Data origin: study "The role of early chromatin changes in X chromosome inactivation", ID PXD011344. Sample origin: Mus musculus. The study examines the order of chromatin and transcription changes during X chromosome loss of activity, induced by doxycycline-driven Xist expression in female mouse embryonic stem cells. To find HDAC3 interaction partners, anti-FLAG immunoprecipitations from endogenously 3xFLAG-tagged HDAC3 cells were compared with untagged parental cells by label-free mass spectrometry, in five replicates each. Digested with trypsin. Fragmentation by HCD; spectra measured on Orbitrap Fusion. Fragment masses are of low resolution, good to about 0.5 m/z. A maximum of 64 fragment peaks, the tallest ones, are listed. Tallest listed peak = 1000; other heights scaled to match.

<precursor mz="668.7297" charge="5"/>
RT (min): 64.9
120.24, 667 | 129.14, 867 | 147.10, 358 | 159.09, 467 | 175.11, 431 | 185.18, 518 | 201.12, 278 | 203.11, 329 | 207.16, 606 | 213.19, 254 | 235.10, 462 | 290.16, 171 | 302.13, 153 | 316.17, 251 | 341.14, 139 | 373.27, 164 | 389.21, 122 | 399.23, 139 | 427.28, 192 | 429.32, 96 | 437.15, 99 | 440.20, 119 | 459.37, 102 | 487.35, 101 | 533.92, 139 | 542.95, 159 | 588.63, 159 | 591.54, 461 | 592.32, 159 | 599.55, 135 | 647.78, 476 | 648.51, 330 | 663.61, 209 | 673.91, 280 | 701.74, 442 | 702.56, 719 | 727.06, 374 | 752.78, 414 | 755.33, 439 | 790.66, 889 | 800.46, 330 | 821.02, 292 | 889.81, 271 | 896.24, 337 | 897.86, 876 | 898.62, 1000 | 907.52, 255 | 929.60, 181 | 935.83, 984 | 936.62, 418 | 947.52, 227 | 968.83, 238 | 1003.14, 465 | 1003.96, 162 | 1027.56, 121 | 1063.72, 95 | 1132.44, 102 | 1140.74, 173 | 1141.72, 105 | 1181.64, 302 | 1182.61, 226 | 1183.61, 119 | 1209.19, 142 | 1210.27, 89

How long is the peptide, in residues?
30 residues long.

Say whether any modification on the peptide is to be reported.
No, none to report.

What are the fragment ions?
y1: 147.10
y4: 459.37
y6: 701.74
y8: 947.52
y9++: 542.95
y10: 1181.64
y10++: 591.54
y14++: 790.66
y16++: 889.81
y19++: 1063.72
y20++: 1132.44
y24+++: 897.86
y25+++: 935.83
y26+++: 968.83
b2: 235.10
b4: 437.15
b21+++: 752.78
y1-H2O: 129.14
b3-H2O: 316.17
b17-H2O++: 907.52
a2: 207.16
y8-H2O or y25-H2O+++: 929.60
y27+++ or y18-H2O++: 1003.14
immonium F: 120.24
y10 isotope: 1182.61

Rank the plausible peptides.
FSVCVLGDQQHCDEAKAVDIPHMDIEALKK
Confidence in the match: 0.99
Could also be: none

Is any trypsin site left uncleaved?
Yes, 2: after K16 and K29.